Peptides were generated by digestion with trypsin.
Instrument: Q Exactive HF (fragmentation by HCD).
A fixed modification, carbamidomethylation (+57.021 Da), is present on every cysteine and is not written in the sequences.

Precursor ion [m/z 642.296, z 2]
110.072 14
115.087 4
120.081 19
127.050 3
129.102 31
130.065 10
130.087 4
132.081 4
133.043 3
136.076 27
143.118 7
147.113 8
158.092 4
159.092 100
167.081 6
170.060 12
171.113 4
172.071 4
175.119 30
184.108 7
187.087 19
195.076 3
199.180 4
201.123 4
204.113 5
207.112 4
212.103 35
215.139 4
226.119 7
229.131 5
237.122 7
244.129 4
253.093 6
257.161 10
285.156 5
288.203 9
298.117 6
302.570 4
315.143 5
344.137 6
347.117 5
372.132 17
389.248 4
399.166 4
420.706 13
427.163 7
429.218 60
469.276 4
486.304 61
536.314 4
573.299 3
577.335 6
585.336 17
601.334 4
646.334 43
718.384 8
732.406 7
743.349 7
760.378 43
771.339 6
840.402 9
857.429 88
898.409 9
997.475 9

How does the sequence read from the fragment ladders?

Precursor: m/z 642.296; charge: 2+; neutral mass: 1282.577 Da.

The y ladder begins at 19.018 (water plus a proton) and is read from the C-terminus:
y1 175.119: +156.101 = R
y2 288.203: +113.084 = L/I
y3 389.248: +101.045 = T
y4 486.304: +97.056 = P
y5 646.334: +160.030 = C(+57.02)
y6 760.378: +114.044 = N
y7 857.429: +97.051 = P
Step from the last y ion to MH+: 426.16 = a gap, not read here

Result: <gap 426.16>PNCPTLR, incomplete where a mass is shown. L stands for leucine or isoleucine, which have the same mass.

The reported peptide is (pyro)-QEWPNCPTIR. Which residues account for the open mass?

(pyro)-QEW accounts for the 426.16 gap (calc. 426.154).
Its calculated mass is 1282.576 Da, and the precursor gives 1282.577.

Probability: 99%
Fragment matches: 133.043 (C(cam) immonium), 158.092 (y1-NH3), 159.092 (W immonium), 175.119 (y1), 184.108 (int(PN-CO)), 212.103 (int(PN)), 215.139 (int(TI)), 288.203 (y2), 372.132 (int(PNC)), 389.248 (y3), 399.166 (a3), 420.706 (y7-NH3++), 427.163 (b3), 429.218 (y7++), 469.276 (y4-NH3), 486.304 (y4), 646.334 (y5), 743.349 (y6-NH3), 760.378 (y6), 840.402 (y7-NH3), 857.429 (y7)